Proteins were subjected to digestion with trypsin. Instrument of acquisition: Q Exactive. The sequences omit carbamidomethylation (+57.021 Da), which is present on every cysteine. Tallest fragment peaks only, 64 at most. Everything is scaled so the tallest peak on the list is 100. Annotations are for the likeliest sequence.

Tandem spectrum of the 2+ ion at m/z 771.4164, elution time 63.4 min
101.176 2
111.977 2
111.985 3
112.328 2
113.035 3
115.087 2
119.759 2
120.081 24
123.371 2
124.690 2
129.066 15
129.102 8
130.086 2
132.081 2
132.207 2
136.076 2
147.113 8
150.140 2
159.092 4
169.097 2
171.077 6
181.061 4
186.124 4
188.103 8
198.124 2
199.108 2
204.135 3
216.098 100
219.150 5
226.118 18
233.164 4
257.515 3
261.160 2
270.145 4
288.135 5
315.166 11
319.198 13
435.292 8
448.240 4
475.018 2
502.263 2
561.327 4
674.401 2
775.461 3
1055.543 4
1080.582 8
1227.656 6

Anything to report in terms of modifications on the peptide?
No reportable modification.

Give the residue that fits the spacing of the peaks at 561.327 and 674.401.
A difference of 113.074 is observed; it matches leucine or isoleucine (L/I), residue mass 113.084.

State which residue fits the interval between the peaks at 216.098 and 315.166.
The step is 99.068; valine (V) has residue mass 99.068 and matches it.

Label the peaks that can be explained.
147.113 is y1 | 319.198 is y3 | 448.240 is y4 | 561.327 is y5 | 674.401 is y6 | 775.461 is y7 | 1080.582 is y10 | 1227.656 is y11 | 216.098 is b2 | 315.166 is b3 | 129.102 is y1-H2O | 130.086 is y1-NH3 | 188.103 is a2 | 120.081 is imm. F

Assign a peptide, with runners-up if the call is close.
TNVFGTFTLLETAK
P(correct): 99%

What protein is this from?
dTDP-glucose 4,6-dehydratase (rfbB, S6A7U9, Treponema pedis), residues 113 to 126.

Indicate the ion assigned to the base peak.
The identity of the m/z 216.098 peak is b2: the first 2 residues (TN), charge 1+.